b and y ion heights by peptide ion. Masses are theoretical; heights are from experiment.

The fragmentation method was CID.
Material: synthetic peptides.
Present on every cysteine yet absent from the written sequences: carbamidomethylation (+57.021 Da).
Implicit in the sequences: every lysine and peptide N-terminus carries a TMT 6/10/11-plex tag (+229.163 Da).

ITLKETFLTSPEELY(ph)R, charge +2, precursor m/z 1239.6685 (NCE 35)
343.254;2 (b1)
418.149;5 (y2)
444.302;11 (b2)
531.233;27 (y3)
537.729;4 (y8++)
557.386;10 (b3)
594.271;1 (y9++)
660.275;10 (y4)
702.947;9 (b8++)
718.329;4 (y11++)
753.471;6 (b9++)
789.318;18 (y5)
796.987;8 (b10++)
845.513;5 (b11++)
886.371;100 (y6)
910.034;14 (b12++)
914.644;61 (b4)
961.479;16 (y13++)
973.403;63 (y7)
974.556;35 (b13++)
1018.021;14 (y14++)
1031.098;24 (b14++)
1043.687;80 (b5)
1068.545;47 (y15++)
1074.450;66 (y8)
1144.734;69 (b6)
1152.613;37 (b15++)
1187.534;60 (y9)
1291.803;58 (b7)
1334.603;30 (y10)
1404.887;77 (b8)
1435.651;48 (y11)
1505.934;50 (b9)
1564.693;16 (y12)
1592.966;43 (b10)
1690.019;4 (b11)
1819.062;18 (b12)
1921.951;9 (y13)
1948.104;18 (b13)

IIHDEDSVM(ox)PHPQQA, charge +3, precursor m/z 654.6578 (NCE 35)
218.114;3 (y2)
297.202;14 (b3++)
339.172;3 (y6++)
343.254;10 (b1)
346.172;5 (y3)
354.716;49 (b4++)
412.690;5 (y7++)
419.237;53 (b5++)
443.225;54 (y4)
456.338;31 (b2)
462.224;3 (y8++)
476.750;73 (b6++)
520.267;64 (b7++)
563.253;19 (y10++)
569.801;39 (b8++)
580.284;20 (y5)
593.397;36 (b3)
627.775;46 (y11++)
643.318;92 (b9++)
677.337;56 (y6)
685.288;3 (y12++)
691.845;3 (b10++)
708.424;14 (b4)
753.818;5 (y13++)
760.374;100 (b11++)
808.901;10 (b12++)
810.360;7 (y14++)
824.372;44 (y7)
837.467;7 (b5)
872.930;42 (b13++)
923.440;15 (y8)
936.959;3 (b14++)
952.494;10 (b6)
1010.472;20 (y9)
1039.526;3 (b7)
1125.499;12 (y10)
1138.594;5 (b8)
1254.542;3 (y11)
1285.630;7 (b9)
1369.569;2 (y12)

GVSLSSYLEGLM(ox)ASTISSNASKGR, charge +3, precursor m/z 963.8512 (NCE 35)
473.292;50 (b3)
586.376;25 (b4)
673.408;100 (b5)
676.430;25 (y4)
704.391;25 (y12++)
862.962;50 (y15++)
923.504;75 (b7)
948.542;25 (y7)
1035.574;75 (y8)
1036.588;50 (b8)
1148.658;25 (y9)
1152.589;25 (y20++)
1165.630;50 (b9)
1222.652;25 (b10)
1335.736;75 (b11)
1336.738;75 (y11)